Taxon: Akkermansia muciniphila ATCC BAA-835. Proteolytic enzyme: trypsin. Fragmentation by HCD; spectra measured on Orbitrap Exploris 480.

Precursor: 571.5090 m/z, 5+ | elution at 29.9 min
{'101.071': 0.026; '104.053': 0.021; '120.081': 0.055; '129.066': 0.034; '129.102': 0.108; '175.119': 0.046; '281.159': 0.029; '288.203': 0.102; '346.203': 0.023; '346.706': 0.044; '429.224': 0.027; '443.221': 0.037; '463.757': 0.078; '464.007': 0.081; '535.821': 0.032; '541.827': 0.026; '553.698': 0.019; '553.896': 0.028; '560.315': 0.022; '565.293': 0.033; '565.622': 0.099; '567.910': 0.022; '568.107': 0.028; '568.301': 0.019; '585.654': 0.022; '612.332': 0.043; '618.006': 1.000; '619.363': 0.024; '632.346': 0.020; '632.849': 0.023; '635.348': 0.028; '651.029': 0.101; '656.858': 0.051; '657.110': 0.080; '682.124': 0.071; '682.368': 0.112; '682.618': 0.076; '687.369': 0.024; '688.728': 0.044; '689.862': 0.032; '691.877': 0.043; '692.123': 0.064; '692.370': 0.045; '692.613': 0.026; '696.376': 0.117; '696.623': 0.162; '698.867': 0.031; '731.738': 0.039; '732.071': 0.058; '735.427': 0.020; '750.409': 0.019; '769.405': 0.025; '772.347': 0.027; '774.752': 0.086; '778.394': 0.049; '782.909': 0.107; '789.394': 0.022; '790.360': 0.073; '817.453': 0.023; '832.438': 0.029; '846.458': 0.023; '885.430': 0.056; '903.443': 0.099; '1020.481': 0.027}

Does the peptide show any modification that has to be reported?
No, none to report.

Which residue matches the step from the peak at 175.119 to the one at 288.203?
Gap: 113.084 | Match: leucine or isoleucine (L/I) | Residue mass: 113.084

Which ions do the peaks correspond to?
101.071 = a2 | 129.066 = b2 | 175.119 = y1 | 288.203 = y2 | 443.221 = b9-H2O++ | 535.821 = y9++ | 567.910 = parent-H2O^5 | 568.107 = parent-NH3^5 | 585.654 = y15+++ | 618.006 = y16+++ | 651.029 = y17+++ | 688.728 = y18+++ | 731.738 = y19+++ | 732.071 = y19+++ iso1 | 772.347 = b8-H2O | 774.752 = y20+++ | 790.360 = b8 | 817.453 = y21+++ | 846.458 = y22+++ | 885.430 = b9-H2O | 903.443 = b9

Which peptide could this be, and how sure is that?
AGTSSKEELVPVRDGEQAALREIEIR
P(correct): 99%